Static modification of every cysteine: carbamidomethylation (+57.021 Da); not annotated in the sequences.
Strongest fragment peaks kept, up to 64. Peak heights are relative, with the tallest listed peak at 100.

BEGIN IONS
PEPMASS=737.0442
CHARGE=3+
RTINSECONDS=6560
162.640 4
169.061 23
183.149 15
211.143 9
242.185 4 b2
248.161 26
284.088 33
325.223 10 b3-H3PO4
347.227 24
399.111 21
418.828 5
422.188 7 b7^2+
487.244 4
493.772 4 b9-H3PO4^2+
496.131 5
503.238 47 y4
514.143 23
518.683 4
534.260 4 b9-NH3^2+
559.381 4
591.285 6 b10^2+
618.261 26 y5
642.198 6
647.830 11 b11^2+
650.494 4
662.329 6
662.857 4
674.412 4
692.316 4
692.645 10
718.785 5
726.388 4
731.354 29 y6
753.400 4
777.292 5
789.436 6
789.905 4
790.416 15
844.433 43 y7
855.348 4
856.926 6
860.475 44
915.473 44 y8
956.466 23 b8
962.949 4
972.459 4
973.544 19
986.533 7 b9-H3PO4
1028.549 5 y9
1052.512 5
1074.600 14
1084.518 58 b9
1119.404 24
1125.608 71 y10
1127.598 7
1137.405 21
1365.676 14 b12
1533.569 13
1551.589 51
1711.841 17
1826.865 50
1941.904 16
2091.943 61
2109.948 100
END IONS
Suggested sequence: KLT(ph)PGHELQPLALIDARPC
P(correct): 99%
Other contenders: none found
Modified residues: phosphorylation on T3
Elemental formula: C94H158N27O30PS
Monoisotopic mass: 2208.1126 Da
Bond coverage: 10 of 18
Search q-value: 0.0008
Observed mass: 2208.111 Da

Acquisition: The sample under study is from Carassius carassius. Recorded for this sample: material: brain; extract: phosphopeptides (TiO2 enrichment). The protease here was trypsin. The mass spectrometer was Q Exactive.